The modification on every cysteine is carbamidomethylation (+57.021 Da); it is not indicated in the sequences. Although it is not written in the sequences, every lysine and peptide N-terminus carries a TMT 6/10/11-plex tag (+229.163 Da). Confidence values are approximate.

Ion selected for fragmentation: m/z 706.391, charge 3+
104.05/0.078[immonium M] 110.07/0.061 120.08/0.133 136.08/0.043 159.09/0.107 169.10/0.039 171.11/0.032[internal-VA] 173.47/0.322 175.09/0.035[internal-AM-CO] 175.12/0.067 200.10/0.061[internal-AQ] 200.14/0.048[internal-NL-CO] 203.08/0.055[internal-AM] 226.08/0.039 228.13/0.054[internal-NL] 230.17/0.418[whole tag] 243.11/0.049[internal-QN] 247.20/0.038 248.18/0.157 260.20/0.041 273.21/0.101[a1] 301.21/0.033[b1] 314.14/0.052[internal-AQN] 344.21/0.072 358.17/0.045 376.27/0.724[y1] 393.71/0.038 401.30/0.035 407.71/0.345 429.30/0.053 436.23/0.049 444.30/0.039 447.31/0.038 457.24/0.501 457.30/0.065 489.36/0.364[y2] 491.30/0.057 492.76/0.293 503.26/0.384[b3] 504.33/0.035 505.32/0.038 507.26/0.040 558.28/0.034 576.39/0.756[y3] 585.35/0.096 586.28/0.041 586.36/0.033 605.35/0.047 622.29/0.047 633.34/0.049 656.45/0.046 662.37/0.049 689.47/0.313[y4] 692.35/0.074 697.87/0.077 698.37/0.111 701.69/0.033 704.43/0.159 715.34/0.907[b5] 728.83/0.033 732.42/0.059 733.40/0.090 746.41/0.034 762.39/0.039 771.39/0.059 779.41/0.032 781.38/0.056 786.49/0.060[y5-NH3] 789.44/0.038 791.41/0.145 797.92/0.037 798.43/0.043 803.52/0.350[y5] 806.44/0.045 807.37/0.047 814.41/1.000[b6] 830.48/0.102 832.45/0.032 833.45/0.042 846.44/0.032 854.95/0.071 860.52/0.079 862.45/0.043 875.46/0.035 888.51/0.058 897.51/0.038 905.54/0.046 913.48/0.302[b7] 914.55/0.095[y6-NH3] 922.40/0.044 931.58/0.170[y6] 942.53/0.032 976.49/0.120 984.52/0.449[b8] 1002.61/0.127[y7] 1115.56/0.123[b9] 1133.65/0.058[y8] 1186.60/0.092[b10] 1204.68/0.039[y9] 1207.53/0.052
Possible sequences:
  ASDPDVVAMAQNLSLK (confidence 99%)
Modified residues: only the fixed ones; Explained intensity: 58%; Cleavages seen: 13 of 15; Taxon: Chaetomium thermophilum; Observed mass: 2116.151 Da

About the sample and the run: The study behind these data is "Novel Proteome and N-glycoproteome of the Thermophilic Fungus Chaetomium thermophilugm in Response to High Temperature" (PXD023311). Taxon: Thermochaetoides thermophila. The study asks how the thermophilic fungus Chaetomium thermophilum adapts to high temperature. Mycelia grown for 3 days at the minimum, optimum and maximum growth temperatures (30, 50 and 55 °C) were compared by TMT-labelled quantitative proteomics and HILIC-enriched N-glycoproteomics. Sample details: strain: CGMCC 3.17990; material: mycelium; medium: CCM medium; time: 3 days growth; temperature: 30, 50 and 55 °C mixed in one TMT set; fraction: 8. Peptides were generated by digestion with trypsin. Acquisition: HCD on Q Exactive Plus.